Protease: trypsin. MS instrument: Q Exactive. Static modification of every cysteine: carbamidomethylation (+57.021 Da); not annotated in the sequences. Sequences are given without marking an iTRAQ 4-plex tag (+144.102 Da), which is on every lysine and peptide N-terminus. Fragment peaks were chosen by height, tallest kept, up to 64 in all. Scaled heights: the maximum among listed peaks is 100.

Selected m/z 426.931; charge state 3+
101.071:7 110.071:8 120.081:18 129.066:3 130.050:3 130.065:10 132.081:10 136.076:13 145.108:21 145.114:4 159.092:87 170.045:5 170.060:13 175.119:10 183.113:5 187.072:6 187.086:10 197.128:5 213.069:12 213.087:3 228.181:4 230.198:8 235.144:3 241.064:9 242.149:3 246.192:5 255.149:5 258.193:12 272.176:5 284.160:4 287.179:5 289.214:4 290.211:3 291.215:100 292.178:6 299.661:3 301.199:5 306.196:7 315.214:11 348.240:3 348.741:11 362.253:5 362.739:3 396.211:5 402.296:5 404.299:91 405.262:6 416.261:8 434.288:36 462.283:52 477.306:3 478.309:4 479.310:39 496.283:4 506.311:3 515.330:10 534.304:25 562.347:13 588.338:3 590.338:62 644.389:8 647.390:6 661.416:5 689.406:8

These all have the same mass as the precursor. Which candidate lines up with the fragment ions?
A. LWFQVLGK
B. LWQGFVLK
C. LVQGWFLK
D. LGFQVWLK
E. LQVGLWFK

LGFQVWLK, option D. Matching b and y ions: 3 for A, 3 for B, 3 for C, 7 for D and 2 for E.

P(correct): 0.99
Peak identities:
y1	291.22
y2	404.30
imm(W)	159.09
b4	590.34
b3	462.28
a3	434.29
cleaved tag	145.11
imm(F)	120.08
a4	562.35
b1	258.19
b2	315.21
a1	230.20
b5	689.41
imm(Q)	101.07
a5	661.42
y3-NH3++	287.18